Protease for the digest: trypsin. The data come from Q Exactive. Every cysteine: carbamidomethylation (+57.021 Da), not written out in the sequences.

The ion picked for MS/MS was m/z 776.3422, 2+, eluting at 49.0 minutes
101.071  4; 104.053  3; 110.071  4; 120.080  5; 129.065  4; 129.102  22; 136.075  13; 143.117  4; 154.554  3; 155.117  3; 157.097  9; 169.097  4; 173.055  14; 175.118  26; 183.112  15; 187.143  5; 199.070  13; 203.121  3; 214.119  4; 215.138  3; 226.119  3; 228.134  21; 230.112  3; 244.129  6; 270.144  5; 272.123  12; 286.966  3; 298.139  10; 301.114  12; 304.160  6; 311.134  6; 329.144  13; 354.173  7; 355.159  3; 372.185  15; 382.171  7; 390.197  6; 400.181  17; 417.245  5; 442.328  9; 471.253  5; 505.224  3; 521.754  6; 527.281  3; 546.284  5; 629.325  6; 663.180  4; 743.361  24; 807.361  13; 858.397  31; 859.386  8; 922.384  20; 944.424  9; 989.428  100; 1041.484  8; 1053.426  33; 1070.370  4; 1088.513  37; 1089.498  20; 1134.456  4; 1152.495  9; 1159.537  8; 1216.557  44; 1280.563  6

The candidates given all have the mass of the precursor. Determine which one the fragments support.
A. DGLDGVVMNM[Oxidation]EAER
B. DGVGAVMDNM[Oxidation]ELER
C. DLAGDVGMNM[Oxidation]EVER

B fits best. b and y ions matched in the spectrum: 3 for A, 13 for B and 2 for C.

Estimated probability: 99%
Ions assigned:
- y8-64, 989.428
- y11-64, 1216.557
- y8, 1053.426
- y1, 175.118
- y6-64, 743.361
- VGA internal, 228.134
- y7, 922.384
- b5, 400.181
- a5, 372.185
- b2, 173.055
- b4, 329.144
- y6, 807.361
- b3, 272.123
- y9, 1152.495
- y10-64, 1159.537
- b5-18, 382.171
- y2, 304.160
- y11, 1280.563
- y5-64, 629.325
- a3, 244.129
- b4-18, 311.134
- y4, 546.284
- y3, 417.245
- GVG internal, 214.119
- immonium M, 104.053